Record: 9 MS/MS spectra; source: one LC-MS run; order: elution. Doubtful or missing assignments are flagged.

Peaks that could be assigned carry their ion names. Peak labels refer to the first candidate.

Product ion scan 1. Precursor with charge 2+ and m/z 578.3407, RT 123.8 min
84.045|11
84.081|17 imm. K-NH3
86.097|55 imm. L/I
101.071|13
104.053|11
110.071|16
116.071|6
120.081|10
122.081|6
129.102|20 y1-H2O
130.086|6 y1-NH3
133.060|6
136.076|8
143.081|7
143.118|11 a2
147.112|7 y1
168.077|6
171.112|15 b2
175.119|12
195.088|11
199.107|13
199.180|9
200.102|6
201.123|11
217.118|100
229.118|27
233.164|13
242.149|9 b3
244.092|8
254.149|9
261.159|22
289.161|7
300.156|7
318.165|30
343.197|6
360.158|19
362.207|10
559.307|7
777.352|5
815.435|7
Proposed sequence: AVAAGIVATGPTK (40%)

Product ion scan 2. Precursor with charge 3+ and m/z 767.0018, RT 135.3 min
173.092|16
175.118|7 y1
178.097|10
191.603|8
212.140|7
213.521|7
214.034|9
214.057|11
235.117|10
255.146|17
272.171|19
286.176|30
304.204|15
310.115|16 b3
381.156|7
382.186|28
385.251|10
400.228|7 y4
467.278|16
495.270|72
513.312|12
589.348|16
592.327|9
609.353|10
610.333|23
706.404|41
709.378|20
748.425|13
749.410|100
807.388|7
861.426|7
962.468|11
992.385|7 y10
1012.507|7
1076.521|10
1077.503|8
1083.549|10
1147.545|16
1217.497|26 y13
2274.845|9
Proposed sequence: GDHASLENEKPGAGDMC[+58.0055]GAPAGR via the M+1 peak (90%)

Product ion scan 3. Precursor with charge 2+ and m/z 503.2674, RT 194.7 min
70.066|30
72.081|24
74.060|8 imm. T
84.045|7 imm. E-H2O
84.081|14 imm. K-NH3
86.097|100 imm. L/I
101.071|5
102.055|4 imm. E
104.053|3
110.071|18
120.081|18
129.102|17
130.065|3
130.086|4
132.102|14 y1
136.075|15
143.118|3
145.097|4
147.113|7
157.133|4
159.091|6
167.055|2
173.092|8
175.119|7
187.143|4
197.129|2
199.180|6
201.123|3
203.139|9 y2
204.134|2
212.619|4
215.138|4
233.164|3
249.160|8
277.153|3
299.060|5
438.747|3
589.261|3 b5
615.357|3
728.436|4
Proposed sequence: C[+58.0055]KELGITAL (40%)

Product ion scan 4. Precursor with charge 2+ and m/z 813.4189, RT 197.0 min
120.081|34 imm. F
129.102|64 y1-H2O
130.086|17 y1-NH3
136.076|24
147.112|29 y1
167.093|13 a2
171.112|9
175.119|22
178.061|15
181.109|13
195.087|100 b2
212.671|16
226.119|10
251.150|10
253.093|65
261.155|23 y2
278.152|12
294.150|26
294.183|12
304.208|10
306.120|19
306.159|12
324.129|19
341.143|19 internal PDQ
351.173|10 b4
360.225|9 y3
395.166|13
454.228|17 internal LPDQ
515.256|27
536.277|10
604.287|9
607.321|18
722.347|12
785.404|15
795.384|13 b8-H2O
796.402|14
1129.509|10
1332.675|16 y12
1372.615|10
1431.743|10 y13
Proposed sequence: GHVGFDSLPDQLVNK (90%)
Precursor mass error: +1.4 ppm

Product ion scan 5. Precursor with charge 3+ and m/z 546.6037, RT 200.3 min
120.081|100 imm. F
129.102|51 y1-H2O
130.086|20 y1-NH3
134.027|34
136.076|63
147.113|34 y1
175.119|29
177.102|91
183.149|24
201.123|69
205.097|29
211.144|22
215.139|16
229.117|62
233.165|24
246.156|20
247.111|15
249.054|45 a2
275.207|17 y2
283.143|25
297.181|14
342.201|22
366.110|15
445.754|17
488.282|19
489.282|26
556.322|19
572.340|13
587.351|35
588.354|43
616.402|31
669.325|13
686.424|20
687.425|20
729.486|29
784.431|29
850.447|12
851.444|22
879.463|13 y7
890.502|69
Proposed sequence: DC[+58.0055]PTGILNVDEFKK via the M+1 peak (60%)

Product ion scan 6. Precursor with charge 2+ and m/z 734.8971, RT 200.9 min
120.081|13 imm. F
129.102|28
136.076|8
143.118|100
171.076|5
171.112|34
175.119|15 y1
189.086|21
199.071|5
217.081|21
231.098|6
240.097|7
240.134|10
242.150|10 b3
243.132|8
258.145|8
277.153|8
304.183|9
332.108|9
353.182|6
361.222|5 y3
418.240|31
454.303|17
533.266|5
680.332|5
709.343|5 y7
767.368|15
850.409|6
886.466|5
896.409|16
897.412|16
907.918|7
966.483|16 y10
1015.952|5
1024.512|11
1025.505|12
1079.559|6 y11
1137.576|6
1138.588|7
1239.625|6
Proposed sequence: AGLFLGSISSSSSVR via the M+1 peak (90%)

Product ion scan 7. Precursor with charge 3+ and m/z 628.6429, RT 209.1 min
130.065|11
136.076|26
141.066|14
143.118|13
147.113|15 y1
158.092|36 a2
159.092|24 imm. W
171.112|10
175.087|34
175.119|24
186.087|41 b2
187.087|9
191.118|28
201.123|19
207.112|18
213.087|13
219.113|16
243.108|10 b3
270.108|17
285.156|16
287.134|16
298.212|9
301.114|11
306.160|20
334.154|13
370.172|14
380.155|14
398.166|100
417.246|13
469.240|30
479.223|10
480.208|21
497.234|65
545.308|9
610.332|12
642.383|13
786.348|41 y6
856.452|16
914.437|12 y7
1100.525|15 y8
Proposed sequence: NAGIEAQVWKPSFC[+58.0055]FK via the M+1 peak (90%)

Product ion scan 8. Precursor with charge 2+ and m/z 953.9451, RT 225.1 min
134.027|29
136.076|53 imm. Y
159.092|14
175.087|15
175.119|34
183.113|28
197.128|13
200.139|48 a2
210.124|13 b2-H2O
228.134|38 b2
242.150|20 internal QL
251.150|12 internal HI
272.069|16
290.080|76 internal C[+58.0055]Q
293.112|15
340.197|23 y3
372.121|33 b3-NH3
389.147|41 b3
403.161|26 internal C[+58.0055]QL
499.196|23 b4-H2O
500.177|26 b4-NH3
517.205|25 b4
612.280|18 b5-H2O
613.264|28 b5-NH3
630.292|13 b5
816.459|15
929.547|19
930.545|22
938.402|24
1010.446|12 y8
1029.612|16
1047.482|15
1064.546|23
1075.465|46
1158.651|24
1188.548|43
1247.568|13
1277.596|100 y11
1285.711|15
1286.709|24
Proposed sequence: QVC[+58.0055]QLPGLFC[+58.0055]YAQHIA (90%)
Precursor mass error: +0.2 ppm

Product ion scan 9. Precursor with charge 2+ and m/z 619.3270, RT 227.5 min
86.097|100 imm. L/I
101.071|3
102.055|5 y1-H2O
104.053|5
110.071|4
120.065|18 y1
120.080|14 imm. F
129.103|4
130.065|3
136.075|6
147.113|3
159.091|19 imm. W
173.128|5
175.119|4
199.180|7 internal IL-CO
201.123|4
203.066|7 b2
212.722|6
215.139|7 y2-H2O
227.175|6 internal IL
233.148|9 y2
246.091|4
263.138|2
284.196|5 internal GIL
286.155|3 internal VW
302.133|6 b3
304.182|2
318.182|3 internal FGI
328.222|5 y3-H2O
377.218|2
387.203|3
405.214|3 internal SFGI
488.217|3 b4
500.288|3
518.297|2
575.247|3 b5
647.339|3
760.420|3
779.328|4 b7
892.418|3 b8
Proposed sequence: SDVWSFGILLT (99%)
Precursor mass error: +0.3 ppm

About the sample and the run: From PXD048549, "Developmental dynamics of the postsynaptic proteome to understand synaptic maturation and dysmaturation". The study's record names Callithrix jacchus and Mus musculus. Postsynaptic density purified by differential and sucrose gradient centrifugation; reduction, carboxymethylation, desalting, trypsin digestion; nano-LC C18 250 min gradient on Q Exactive HF-X, positive mode, top-10 data-dependent acquisition, label-free quantification. Recorded for this sample: health: normal; time: adult; extract: postsynaptic density fraction. The enzyme used for digestion was trypsin. These are HCD spectra acquired on Q Exactive HF-X.